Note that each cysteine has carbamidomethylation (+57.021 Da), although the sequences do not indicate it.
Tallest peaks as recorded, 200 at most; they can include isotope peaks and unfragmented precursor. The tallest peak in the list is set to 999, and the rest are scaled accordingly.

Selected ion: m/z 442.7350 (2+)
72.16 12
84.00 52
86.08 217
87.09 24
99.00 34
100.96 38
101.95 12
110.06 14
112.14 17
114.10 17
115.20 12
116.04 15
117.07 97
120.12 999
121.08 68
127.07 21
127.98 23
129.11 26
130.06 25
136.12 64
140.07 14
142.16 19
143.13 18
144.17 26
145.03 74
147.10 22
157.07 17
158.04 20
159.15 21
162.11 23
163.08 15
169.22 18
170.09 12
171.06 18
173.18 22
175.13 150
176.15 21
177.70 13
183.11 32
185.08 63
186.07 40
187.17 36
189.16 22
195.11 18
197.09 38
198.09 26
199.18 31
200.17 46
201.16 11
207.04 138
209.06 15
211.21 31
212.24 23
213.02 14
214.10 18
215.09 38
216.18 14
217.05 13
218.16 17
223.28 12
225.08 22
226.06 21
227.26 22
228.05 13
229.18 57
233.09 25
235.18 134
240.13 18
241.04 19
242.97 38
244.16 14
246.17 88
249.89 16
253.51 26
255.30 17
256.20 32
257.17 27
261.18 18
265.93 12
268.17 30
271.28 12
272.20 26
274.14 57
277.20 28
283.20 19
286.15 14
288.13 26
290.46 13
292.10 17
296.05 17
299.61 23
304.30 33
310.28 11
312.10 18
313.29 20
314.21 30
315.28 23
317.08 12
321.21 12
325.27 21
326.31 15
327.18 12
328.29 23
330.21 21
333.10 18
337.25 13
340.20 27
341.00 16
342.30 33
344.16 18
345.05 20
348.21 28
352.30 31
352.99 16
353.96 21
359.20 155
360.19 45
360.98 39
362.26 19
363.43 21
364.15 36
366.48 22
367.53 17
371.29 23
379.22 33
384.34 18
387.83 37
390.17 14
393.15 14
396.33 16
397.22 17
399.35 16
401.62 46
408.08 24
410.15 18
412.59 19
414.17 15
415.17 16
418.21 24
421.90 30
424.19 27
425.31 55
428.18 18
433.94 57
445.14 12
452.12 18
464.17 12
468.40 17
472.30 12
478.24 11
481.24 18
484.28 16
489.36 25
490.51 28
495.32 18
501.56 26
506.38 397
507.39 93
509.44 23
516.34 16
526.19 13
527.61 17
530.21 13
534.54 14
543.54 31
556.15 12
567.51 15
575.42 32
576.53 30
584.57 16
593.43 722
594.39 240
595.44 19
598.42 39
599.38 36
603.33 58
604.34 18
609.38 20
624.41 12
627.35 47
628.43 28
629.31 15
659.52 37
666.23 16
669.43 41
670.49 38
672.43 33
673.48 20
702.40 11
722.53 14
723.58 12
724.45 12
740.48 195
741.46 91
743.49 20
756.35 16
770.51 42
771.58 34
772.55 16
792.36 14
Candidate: GSFSFLAR
Confidence: high, 99%
Modified residues: none | Formula: C41H61N11O11 | Calculated monoisotopic mass: 883.4552 Da | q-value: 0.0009 | Residues whose order the peaks leave open: G1-S2
Fragment matches:
imm. L/I: 86.08
a2: 117.07
imm. F: 120.12
b2-H2O: 127.07
b2: 145.03
y1: 175.13
y2: 246.17
b3-H2O: 274.14
y3: 359.20
y3 M+1: 360.19
b4: 379.22
y4: 506.38
y4 M+1: 507.39
y5: 593.43
y5 M+1: 594.39
y6: 740.48
y6 M+1: 741.46

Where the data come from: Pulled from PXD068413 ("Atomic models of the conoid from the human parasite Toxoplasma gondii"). Organism of origin: Toxoplasma gondii. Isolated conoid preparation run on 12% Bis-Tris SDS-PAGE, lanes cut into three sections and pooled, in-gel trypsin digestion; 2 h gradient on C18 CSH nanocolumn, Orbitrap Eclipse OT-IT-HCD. Proteolytic enzyme: trypsin. Acquisition was done on Orbitrap Eclipse. Fragment masses are of low resolution, good to about 0.5 m/z.